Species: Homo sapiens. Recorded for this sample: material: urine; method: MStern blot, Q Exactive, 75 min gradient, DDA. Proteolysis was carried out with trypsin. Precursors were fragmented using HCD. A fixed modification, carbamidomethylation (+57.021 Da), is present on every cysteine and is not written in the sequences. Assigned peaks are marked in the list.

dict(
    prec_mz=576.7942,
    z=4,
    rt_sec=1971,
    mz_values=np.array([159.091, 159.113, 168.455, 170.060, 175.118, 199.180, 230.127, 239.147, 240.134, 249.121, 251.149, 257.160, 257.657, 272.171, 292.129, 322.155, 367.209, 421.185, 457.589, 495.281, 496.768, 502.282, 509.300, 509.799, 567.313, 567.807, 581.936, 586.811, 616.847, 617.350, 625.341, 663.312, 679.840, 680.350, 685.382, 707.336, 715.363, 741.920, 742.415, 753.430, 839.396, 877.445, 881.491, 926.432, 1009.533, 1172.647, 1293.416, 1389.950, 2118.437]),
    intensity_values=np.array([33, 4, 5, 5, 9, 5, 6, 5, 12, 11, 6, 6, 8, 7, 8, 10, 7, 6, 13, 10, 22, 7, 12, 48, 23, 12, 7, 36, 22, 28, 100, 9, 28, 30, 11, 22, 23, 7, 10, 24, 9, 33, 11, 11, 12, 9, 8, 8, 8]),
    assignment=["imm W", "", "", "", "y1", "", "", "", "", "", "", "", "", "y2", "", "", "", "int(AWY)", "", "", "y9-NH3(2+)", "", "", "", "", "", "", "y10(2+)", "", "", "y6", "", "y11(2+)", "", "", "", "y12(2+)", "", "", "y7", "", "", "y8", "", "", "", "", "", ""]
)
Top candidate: ASQSVSSNLAWYQQKPGQAPR via the M+1 peak
Conf.: 90%
Other contenders: none in contention
Molecular formula: C100H155N31O32; Neutral mass: 2303.148 Da (M+1 peak)